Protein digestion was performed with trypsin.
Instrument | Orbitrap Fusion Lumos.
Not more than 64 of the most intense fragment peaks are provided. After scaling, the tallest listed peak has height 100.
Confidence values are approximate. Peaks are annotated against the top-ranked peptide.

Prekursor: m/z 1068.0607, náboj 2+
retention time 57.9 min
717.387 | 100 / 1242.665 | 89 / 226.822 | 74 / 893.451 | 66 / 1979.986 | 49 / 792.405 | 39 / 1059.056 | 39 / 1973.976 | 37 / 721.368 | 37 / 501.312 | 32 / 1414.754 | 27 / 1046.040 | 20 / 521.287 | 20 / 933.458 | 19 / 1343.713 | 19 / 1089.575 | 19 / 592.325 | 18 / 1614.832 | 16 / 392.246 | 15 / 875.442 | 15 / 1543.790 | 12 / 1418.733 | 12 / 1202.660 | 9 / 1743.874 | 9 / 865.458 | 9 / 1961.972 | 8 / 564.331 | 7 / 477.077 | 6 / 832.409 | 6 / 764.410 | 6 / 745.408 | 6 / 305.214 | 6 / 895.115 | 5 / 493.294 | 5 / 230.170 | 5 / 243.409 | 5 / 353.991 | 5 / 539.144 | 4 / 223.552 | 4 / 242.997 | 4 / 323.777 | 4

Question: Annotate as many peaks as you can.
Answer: y5 501.312 | y7 717.387 | y8 832.409 | y9 933.458 | y12 1242.665 | y13 1343.713 | y14 1414.754 | y15 1543.790 | y16 1614.832 | y17 1743.874 | b1 392.246 | b2 521.287 | b3 592.325 | b4 721.368 | b5 792.405 | b6 893.451 | b8 1089.575 | b9 1202.660 | b11 1418.733 | b6-H2O 875.442 | a2 493.294 | a3 564.331 | a5 764.410 | a6 865.458 | precursor-H2O++ 1059.056 | cleaved tag 305.214

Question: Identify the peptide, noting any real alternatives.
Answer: (tmtpro)-SEAEATPVITDSEGVAVR (0.99)

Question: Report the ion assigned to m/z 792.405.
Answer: At m/z 792.405 the ion is b5, which denotes the first 5 residues (SEAEA), charge 1+.

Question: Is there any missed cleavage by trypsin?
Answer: Zero missed sites.